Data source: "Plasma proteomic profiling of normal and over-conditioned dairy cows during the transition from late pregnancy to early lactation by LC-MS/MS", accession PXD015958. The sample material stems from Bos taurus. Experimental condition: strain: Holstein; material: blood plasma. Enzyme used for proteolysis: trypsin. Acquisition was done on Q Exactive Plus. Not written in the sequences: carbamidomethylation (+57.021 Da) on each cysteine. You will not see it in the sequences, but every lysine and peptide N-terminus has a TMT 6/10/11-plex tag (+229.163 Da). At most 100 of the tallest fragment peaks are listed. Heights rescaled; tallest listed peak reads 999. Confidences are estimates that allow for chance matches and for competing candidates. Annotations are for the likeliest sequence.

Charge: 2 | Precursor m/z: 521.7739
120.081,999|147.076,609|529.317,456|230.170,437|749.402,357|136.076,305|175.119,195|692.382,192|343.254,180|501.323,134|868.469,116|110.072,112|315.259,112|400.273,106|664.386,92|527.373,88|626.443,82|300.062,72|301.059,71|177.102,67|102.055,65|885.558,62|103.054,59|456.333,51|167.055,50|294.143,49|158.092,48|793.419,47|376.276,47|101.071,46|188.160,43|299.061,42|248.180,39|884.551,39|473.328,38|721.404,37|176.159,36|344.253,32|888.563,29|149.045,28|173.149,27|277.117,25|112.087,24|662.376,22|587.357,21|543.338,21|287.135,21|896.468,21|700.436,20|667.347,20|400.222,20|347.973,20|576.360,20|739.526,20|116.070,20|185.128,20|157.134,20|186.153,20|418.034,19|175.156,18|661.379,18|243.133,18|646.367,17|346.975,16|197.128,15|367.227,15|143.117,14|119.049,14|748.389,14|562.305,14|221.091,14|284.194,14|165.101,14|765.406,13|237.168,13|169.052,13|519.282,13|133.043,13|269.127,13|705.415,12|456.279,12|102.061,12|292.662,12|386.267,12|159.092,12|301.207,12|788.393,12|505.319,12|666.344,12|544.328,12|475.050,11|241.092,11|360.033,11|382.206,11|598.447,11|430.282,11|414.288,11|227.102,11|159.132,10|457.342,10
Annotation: 147.076 (y_1 +Q), 294.143 (y_2 +F), 343.254 (b_1 +L), 400.273 (b_2 +G), 529.317 (b_3 +E), 692.382 (b_4 +Y), 749.402 (b_5 +G), 896.468 (b_6 +F), 277.117 (y_2-NH3), 315.259 (a_1), 501.323 (a_3), 664.386 (a_4), 721.404 (a_5), 221.091 (internal YG), 101.071 (Q immonium), 102.055 (E immonium), 120.081 (F immonium), 136.076 (Y immonium), 230.170 (intact tag)
Candidate peptides:
1. LGEYGFQ | highly likely, 90%
Modified residues: only the fixed ones
Chemical formula: C46[13C]4H72N9[15N]O14
Calculated mass: 1041.5334 Da
Mass error: -0.1 ppm
Matched intensity: 64%
Cleavages seen: 6 of 6
Source protein: Albumin (ALB, P02769)
Taxon: Bos taurus
Measured neutral mass: 1041.533 Da
Termini: one end was not made by the enzyme
Order not shown by the fragments: none